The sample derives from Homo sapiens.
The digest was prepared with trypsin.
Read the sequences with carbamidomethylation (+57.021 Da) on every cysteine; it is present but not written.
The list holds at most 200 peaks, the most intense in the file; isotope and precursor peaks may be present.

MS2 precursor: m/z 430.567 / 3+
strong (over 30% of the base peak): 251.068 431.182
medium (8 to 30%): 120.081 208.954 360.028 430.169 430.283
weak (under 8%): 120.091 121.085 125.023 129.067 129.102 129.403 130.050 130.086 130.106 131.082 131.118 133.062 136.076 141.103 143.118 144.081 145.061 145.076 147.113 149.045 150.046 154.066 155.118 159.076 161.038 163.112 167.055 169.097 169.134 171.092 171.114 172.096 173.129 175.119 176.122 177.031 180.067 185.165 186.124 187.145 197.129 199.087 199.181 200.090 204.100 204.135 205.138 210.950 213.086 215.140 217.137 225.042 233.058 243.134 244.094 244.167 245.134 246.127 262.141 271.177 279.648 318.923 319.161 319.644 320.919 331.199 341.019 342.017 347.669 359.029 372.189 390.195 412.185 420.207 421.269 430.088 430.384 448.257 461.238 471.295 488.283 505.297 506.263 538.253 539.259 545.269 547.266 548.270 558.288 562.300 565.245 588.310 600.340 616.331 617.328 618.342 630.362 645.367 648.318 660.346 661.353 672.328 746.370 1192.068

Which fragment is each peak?
120.08,immonium F
129.10,y(1)-H2O+
558.29,y(5)+
143.12,a(2)+
279.65,y(5)++
147.11,y(1)+
461.24,y(4)+
130.09,y(1)-NH3+
171.11,b(2)+
372.19,y(3)-H2O+
390.20,y(3)+
471.30,b(5)+
672.33,y(6)+
262.14,y(2)+
506.26,b(10)-NH3++
121.09,immonium F isotope
141.10,b(3)-H2O++
600.34,b(6)-H2O+

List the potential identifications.
AVKATFNPAQDK
Probability: 99%

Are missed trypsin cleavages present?
The chain stayed uncut after K3, which makes 1.